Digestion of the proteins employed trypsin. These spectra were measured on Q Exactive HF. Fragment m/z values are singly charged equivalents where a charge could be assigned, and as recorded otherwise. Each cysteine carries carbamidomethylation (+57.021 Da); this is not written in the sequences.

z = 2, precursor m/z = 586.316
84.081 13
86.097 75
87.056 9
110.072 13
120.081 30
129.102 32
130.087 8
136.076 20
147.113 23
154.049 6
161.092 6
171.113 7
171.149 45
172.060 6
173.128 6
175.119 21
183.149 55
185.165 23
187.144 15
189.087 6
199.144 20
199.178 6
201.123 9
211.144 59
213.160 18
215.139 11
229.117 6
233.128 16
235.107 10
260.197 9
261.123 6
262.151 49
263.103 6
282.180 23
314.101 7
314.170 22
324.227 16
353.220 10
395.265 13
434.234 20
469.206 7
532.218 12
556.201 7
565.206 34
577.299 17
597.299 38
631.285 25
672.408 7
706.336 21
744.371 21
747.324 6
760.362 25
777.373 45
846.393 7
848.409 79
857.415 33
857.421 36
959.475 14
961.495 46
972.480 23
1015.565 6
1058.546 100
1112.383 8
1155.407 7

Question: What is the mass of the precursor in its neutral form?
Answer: It comes to 1170.617 Da, via (m/z − 1.00728) × 2.

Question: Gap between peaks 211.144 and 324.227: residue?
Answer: Observed difference: 113.083. Matching residue: leucine or isoleucine (L/I). Residue mass: 113.084.

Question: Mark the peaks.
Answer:
y1 175.119
y2 262.151
y5 577.299
y6 706.336
y7 777.373
y8 848.409
y9 961.495
y10 1058.546
b2 211.144
b3 324.227
b4 395.265
a2 183.149
SL-CO internal 173.128
SL internal 201.123
LD internal 229.117
PLA internal 282.180
PLAA internal 353.220
Imm-L/I 86.097

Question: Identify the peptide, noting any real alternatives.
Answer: LPLAAESLDSR (firm, 99%)

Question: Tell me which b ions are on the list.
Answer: b2, b3 and b4.

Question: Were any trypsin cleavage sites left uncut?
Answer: Zero missed sites.

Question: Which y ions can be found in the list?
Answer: y1, y2, y5, y6, y7, y8, y9 and y10.